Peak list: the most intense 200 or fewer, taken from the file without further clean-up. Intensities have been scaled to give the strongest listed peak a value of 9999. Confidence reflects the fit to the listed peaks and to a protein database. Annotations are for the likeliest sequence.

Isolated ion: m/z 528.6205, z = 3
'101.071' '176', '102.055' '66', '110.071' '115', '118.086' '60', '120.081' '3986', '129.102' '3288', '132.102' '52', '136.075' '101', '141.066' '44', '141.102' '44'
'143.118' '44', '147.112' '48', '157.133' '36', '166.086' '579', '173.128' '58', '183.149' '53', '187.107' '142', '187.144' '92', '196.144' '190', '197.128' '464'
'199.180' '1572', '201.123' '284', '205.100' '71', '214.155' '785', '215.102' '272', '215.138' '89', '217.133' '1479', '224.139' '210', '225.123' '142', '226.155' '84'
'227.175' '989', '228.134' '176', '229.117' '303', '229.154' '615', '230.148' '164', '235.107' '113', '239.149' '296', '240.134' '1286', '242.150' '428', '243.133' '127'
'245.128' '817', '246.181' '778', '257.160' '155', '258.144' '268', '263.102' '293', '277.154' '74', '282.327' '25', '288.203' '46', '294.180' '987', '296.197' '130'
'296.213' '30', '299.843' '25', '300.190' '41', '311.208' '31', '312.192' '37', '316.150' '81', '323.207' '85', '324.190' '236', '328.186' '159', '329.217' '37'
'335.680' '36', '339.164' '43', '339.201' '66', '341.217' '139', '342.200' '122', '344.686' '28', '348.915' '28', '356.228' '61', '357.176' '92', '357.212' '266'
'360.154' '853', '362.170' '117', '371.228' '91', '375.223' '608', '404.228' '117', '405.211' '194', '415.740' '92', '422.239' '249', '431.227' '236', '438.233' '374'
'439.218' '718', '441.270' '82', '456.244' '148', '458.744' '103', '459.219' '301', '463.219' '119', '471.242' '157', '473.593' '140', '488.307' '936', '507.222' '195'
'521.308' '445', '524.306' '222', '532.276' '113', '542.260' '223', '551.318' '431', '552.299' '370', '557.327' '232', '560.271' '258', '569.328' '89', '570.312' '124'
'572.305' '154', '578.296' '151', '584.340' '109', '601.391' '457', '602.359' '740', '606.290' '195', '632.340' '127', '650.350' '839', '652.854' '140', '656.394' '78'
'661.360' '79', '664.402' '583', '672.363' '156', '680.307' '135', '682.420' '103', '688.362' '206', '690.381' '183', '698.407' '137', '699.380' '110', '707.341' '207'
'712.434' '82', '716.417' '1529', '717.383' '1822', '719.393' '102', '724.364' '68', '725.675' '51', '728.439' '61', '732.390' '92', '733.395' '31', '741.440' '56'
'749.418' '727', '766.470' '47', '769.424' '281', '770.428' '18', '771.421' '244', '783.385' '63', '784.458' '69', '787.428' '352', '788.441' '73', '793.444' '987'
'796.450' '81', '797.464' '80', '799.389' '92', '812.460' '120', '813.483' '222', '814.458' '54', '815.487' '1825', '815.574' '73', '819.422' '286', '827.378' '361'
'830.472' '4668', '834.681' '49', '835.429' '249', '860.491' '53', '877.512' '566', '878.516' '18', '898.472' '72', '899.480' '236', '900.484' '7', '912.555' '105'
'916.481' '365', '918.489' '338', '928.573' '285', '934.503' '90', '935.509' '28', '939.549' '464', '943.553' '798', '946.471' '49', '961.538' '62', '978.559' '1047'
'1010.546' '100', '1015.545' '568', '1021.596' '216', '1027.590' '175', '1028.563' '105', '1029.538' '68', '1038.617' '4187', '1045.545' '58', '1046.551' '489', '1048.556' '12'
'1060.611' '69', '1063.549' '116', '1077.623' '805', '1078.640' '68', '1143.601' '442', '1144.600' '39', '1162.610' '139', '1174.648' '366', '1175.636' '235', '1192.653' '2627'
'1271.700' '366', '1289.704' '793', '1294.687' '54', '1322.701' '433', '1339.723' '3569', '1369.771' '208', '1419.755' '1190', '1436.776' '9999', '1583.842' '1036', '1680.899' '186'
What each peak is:
- 166.086: y1
- 294.180: y2
- 422.239: y3
- 521.308: y4
- 650.350: y5
- 749.418: y6
- 877.512: y7
- 978.559: y8
- 1077.623: y9
- 1192.653: y10
- 1339.723: y11
- 1436.776: y12
- 245.128: b2
- 507.222: b4
- 606.290: b5
- 707.341: b6
- 835.429: b7
- 934.503: b8
- 1063.549: b9
- 532.276: b9^2
- 1162.610: b10
- 277.154: y2-17
- 404.228: y3-18
- 405.211: y3-17
- 632.340: y5-18
- 732.390: y6-17
- 860.491: y7-17
- 961.538: y8-17
- 1174.648: y10-18
- 1175.636: y10-17
- 1322.701: y11-17
- 661.360: y11-18^2
- 1419.755: y12-17
- 217.133: a2
- 578.296: a5
- 1583.842: p
- 173.128: int(VT-28)
- 187.107: int(DV-28)
- 201.123: int(VT)
- 215.102: int(DV)
- 228.134: int(VQ)
- 229.117: int(VE)
- 230.148: int(TK)
- 235.107: int(FD-28)
- 257.160: int(QK)
- 263.102: int(FD)
- 311.208: int(VTK-18)
- 316.150: int(DVT)
- 328.186: int(VEV)
- 329.217: int(VTK)
- 339.164: int(EVQ-18)
- 339.201: int(KVE-18)
- 356.228: int(VQK)
- 357.176: int(EVQ)
- 357.212: int(KVE)
- 360.154: int(PFD)
- 362.170: int(FDV)
- 463.219: int(FDVT)
- 560.271: int(PFDVT)
- 688.362: int(PFDVTK)
- 101.071: Q immonium
- 102.055: E immonium
- 120.081: F immonium
- 733.395: y6-17+i
- 878.516: y7+i
- 935.509: b8+i
Proposed sequence: FPFDVTKVEVQKF [0.99]
PTMs: none; Calculated monoisotopic mass: 1582.8395 Da; Cleavages seen: 12 of 12; Protein match: RNA-binding protein 12B (RBM12B, Q8IXT5); Protein positions: 407-419; Precursor neutral mass: 1582.840 Da; Order not fixed by the main ion series: none
Looks chimeric with: QLVDIIEKV (2+), giving y1 118.086, b2 242.150, y2 246.181, b3 341.217, y3 375.223, b4 456.244, y4 488.307, b5 569.328, y5 601.391, y6 716.417, y7 815.487, y8 928.573, b8 939.549

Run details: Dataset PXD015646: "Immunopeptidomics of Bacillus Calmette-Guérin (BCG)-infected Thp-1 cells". Recorded for this sample: organism: Homo sapiens infected with Mycobacterium bovis BCG; strain: THP-1; material: macrophage-like cells (PMA-differentiated); treatment: infection with BCG-GFP; extract: HLA class I-bound peptides (W6/32 immunoprecipitation); fraction: pooled even HPLC fractions. The spectra come from peptides that were not subjected to protease digestion. The experiment used Orbitrap Fusion Lumos as its mass spectrometer.